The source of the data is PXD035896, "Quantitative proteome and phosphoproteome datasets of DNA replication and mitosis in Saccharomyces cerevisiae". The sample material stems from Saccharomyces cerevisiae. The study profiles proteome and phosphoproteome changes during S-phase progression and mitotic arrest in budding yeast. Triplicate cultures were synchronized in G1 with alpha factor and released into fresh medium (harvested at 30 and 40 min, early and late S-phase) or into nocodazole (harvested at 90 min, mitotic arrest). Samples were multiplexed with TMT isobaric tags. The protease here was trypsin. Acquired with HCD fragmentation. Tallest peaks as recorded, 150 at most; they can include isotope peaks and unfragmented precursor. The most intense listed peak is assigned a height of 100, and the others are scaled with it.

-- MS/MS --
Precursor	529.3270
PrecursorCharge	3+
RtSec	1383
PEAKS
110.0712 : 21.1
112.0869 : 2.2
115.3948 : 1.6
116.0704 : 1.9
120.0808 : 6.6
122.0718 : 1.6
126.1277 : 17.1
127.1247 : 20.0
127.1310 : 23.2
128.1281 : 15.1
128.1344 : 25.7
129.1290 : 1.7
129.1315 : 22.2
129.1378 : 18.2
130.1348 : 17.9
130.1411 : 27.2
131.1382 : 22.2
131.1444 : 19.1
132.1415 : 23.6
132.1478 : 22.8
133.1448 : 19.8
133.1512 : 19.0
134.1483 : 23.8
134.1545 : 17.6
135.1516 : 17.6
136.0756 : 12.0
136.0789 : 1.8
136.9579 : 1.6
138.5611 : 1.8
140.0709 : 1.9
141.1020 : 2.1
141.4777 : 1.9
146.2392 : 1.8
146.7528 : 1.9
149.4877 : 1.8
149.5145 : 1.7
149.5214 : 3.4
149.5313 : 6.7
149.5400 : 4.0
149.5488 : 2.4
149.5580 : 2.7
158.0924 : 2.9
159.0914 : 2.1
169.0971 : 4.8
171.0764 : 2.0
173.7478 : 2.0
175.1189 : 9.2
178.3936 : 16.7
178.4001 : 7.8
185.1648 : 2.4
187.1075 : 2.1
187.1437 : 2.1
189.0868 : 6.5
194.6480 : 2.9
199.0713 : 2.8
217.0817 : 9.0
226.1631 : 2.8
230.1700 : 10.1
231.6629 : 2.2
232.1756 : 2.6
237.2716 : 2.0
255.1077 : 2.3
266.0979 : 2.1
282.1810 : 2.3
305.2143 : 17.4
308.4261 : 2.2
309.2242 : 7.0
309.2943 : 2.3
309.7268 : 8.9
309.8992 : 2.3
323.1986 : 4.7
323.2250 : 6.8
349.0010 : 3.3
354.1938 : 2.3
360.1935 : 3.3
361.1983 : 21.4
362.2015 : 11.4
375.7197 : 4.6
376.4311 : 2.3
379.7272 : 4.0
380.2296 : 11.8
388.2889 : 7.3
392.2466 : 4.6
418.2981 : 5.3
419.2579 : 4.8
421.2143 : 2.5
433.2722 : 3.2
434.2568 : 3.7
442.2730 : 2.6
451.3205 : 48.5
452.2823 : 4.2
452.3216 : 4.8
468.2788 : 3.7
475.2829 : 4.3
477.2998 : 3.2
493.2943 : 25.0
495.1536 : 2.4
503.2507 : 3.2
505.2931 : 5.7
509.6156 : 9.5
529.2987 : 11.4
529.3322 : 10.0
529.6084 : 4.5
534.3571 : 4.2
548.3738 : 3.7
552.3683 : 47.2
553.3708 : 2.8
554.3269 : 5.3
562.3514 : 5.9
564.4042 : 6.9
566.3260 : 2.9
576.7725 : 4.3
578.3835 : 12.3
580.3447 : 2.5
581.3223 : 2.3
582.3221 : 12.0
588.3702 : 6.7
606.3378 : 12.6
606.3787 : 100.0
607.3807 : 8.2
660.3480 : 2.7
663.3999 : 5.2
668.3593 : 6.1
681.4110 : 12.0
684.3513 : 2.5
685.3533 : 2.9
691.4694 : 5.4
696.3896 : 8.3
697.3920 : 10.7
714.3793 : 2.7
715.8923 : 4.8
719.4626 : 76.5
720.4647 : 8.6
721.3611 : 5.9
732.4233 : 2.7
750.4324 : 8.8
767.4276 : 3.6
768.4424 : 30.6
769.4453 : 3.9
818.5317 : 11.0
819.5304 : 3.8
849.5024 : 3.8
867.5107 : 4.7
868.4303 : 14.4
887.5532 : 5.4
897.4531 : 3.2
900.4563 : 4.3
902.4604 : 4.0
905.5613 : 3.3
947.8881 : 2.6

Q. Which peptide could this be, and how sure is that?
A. [+304.2071]-STLIVSETK[+304.2071]
Probability: 99%
Lower-ranked matches: none found

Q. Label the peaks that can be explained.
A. reporter = 126.1277; reporter = 127.1247; reporter = 127.1310; reporter = 128.1281; reporter = 128.1344; reporter = 129.1290; reporter = 129.1315; reporter = 129.1378; reporter = 130.1348; reporter = 130.1411; reporter = 131.1382; reporter = 131.1444; reporter = 132.1415; reporter = 132.1478; reporter = 133.1448; reporter = 133.1512; reporter = 134.1483; reporter = 134.1545; reporter = 135.1516; int VS-H2O = 169.0971; int VS = 187.1075; int SE-CO = 189.0868; int SE-H2O = 199.0713; int SE = 217.0817; y1++ = 226.1631; whole tag = 305.2143; y4-H2O++ = 375.7197; b1 = 392.2466; y5++ = 434.2568; y1 = 451.3205; y1 M+1 = 452.3216; b2-H2O = 475.2829; b2 = 493.2943; y2-H2O = 534.3571; y2 = 552.3683; y2 M+1 = 553.3708; a3 = 578.3835; b3-H2O = 588.3702; b3 = 606.3787; b3 M+1 = 607.3807; y3-H2O = 663.3999; y3 = 681.4110; a4 = 691.4694; b4 = 719.4626; b4 M+1 = 720.4647; y4-H2O = 750.4324; y4 = 768.4424; y4 M+1 = 769.4453; b5 = 818.5317; b5 M+1 = 819.5304; y5-H2O = 849.5024; y5 = 867.5107; b6-H2O = 887.5532; b6 = 905.5613

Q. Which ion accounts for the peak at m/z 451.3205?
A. Ion: y1. m/z: 451.3205. Corresponds to the last residue (K), charge 1+.